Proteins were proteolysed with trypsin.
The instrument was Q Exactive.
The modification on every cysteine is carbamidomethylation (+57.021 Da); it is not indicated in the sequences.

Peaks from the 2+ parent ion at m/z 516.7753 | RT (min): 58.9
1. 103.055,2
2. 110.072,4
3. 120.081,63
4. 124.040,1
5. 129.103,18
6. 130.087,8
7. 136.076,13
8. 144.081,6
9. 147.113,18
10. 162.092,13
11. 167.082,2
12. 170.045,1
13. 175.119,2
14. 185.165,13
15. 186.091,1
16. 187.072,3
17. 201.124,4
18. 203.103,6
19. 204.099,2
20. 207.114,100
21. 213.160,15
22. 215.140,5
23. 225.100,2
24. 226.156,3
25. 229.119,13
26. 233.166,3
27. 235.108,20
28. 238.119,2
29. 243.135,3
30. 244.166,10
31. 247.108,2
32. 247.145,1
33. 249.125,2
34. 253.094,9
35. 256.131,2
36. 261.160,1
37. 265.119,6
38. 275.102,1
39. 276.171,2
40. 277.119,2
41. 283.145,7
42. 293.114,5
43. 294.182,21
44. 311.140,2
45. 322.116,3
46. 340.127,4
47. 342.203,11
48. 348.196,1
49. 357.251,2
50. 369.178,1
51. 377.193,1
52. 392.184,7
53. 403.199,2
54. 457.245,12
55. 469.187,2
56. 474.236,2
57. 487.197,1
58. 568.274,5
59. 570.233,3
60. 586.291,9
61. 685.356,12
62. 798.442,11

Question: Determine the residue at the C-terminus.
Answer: Lysine, i.e. K.

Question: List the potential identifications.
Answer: SFLVEYFK - 99%

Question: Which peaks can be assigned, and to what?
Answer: 120.08 -> F immonium, 129.10 -> y1-H2O, 130.09 -> y1-NH3, 136.08 -> Y immonium, 147.11 -> y1, 185.17 -> internal LV-CO, 201.12 -> internal VE-CO, 207.11 -> a2, 213.16 -> internal LV, 229.12 -> internal VE, 233.17 -> internal FL-CO, 235.11 -> b2, 261.16 -> internal FL, 265.12 -> internal EY-CO, 275.10 -> internal EY-H2O, 276.17 -> y2-H2O, 283.15 -> internal YF-CO, 293.11 -> internal EY, 294.18 -> y2, 311.14 -> internal YF, 342.20 -> internal LVE, 348.20 -> b3, 392.18 -> internal VEY, 457.25 -> y3, 568.27 -> y4-H2O, 586.29 -> y4, 685.36 -> y5, 798.44 -> y6

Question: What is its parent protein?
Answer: Uncharacterized protein (HMPREF9195_00840, A0AA87NSV0, Treponema medium), residues 347 to 354.

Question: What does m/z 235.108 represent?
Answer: Ion: b2. m/z: 235.108. Corresponds to the first 2 residues (SF), charge 1+.

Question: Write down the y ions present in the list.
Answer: y1, y2, y3, y4, y5 and y6.